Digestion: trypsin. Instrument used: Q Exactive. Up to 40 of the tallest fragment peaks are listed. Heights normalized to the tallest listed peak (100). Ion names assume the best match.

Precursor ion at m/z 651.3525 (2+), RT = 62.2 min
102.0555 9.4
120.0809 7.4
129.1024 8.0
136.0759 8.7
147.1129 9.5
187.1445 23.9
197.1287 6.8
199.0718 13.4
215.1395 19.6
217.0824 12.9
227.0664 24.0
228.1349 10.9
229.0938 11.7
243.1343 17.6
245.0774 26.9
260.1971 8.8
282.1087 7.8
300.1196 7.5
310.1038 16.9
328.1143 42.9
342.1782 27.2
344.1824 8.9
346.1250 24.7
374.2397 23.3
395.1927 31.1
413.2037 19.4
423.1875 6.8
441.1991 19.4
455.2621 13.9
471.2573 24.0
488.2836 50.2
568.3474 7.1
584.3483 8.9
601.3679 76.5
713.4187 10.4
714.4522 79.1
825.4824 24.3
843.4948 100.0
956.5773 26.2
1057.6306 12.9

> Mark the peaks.
102.0555 a1; 129.1024 y1-18; 147.1129 y1; 187.1445 internal TL-28; 197.1287 internal TL-18; 215.1395 internal TL; 217.0824 a2; 227.0664 b2-18; 228.1349 internal LN; 229.0938 internal NN; 243.1343 internal LE; 245.0774 b2; 260.1971 y2; 328.1143 b3-18; 342.1782 internal LNN; 344.1824 internal TLE; 346.1250 b3; 374.2397 y3; 441.1991 b4-18; 455.2621 internal ILNN; 471.2573 y4-17; 488.2836 y4; 601.3679 y5; 714.4522 y6; 825.4824 y7-18; 843.4948 y7; 956.5773 y8; 1057.6306 y9

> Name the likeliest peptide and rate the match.
EDTLEILNNLK - 0.99

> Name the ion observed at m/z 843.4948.
The signal at m/z 843.4948 corresponds to y7, namely the last 7 residues (EILNNLK), charge 1+.

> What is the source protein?
DNA-directed RNA polymerase subunit alpha (rpoA, A0A0B7GX48, Treponema phagedenis), residues 89 to 99.